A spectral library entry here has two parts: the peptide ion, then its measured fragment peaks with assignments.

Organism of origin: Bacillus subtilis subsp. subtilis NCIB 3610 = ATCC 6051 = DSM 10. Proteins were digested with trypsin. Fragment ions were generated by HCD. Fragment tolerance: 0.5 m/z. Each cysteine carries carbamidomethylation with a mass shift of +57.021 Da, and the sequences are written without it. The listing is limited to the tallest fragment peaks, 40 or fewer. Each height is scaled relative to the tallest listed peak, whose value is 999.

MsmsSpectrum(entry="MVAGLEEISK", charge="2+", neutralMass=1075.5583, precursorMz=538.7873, mz=np.array([946.5, 945.4, 847.4, 846.3, 777.2, 776.4, 775.3, 718.3, 712.5, 664.2, 643.9, 613.2, 609.7, 605.4, 594.5, 590.7, 585.1, 571.7, 527.1, 512.9, 500.2, 476.2, 475.3, 429.2, 426.1, 381.3, 373.3, 372.1, 371.1, 347.2, 315.7, 302.1, 300.2, 299.2, 272.2, 259.1, 234.2, 231.2, 204.1, 203.2]), y=np.array([43, 106, 305, 746, 60, 58, 235, 53, 97, 80, 116, 60, 217, 106, 101, 45, 56, 50, 64, 41, 139, 87, 41, 55, 48, 47, 55, 53, 41, 97, 155, 47, 59, 140, 44, 47, 111, 298, 103, 999]), annotation=["y(9) isotope", "y(9)", "y(8) isotope", "y(8)", "", "y(7) isotope", "y(7)", "y(6)", "", "", "", "", "", "y(5)", "", "", "", "", "", "", "", "y(4)", "", "", "", "", "", "", "", "y(3)", "", "b(3)", "", "", "", "", "y(2)", "b(2)", "", "a(2)"])
Conf.: 99%

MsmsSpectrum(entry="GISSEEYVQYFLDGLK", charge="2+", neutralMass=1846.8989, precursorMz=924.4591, mz=np.array([1083.7, 1082.5, 1073.4, 984.5, 983.5, 966.4, 965.4, 856.4, 855.4, 692.3, 667.1, 643.2, 603.1, 596.1, 585.1, 578.1, 545.3, 509.3, 474.1, 454.1, 439.1, 433.2, 432.2, 422.1, 415.1, 391.2, 390.1, 346.1, 328.1, 327.2, 317.2, 304.1, 300.1, 286.1, 259.1, 258.2, 240.0, 228.1, 227.1, 217.1]), y=np.array([388, 943, 157, 287, 999, 466, 154, 209, 876, 629, 136, 168, 165, 180, 147, 150, 577, 139, 148, 167, 175, 346, 671, 201, 173, 203, 155, 255, 148, 310, 624, 265, 142, 435, 261, 340, 192, 274, 194, 236]), annotation=["y(9) isotope", "y(9)", "", "y(8) isotope", "y(8)", "", "a(9) or y(8)-18", "y(7) isotope", "y(7)", "y(6)", "", "", "b(6)", "", "", "", "y(5)", "", "b(5)", "", "", "", "y(4)", "", "y(4)-17", "", "", "", "", "b(4)-18", "y(3)", "", "y(3)-17", "", "", "b(3)", "b(3)-18", "", "", ""])
Conf.: 99%

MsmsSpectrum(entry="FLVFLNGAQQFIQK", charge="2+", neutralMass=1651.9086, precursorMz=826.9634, mz=np.array([1146.6, 1097.7, 1096.7, 1095.6, 1034.5, 1033.5, 919.6, 818.3, 817.3, 788.3, 782.4, 781.3, 760.2, 663.2, 646.2, 596.2, 595.2, 548.4, 544.3, 535.2, 500.2, 496.3, 399.2, 397.3, 388.2, 371.1, 360.2, 326.2, 315.2, 300.2, 288.1, 286.2, 275.2, 268.1, 261.2, 258.2, 257.2, 247.1, 242.2, 233.2]), y=np.array([239, 198, 454, 264, 173, 333, 302, 215, 272, 184, 122, 142, 126, 132, 118, 131, 186, 203, 143, 187, 209, 197, 121, 226, 192, 128, 368, 166, 185, 208, 299, 201, 216, 154, 999, 255, 133, 128, 226, 619]), annotation=["y(10)", "", "", "", "y(9) isotope", "y(9)", "y(8)", "", "", "", "", "", "", "y(5)", "", "", "", "", "", "y(4)", "", "", "", "", "y(3)", "y(3)-17", "b(3)", "", "", "", "", "", "y(2)", "", "b(2)", "", "y(2)-18", "", "", "a(2)"])
Conf.: 99%

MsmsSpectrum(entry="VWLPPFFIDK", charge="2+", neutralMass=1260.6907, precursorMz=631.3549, mz=np.array([977.5, 976.5, 958.6, 864.4, 863.4, 845.4, 830.5, 767.4, 766.3, 736.3, 735.3, 718.3, 717.3, 715.3, 669.3, 620.2, 603.3, 602.3, 574.4, 522.2, 489.1, 461.2, 432.4, 400.1, 399.2, 392.3, 383.8, 375.2, 342.2, 300.2, 287.2, 286.3, 282.2, 272.2, 262.2, 259.1, 258.2, 245.2, 241.2, 211.1]), y=np.array([139, 300, 18, 300, 999, 38, 15, 45, 138, 18, 54, 19, 80, 24, 18, 14, 18, 80, 39, 37, 70, 23, 260, 14, 75, 25, 18, 16, 19, 18, 97, 934, 45, 43, 19, 35, 322, 18, 21, 17]), annotation=["y(8) isotope", "y(8)", "", "y(7) isotope", "y(7)", "y(7)-18", "", "y(6) isotope", "y(6)", "", "", "", "", "", "", "", "", "", "", "y(4)", "", "", "y(7)^2", "b(3) isotope", "b(3)", "", "", "y(3)", "", "", "", "b(2)", "", "", "", "", "a(2)", "", "", ""])
Conf.: 99%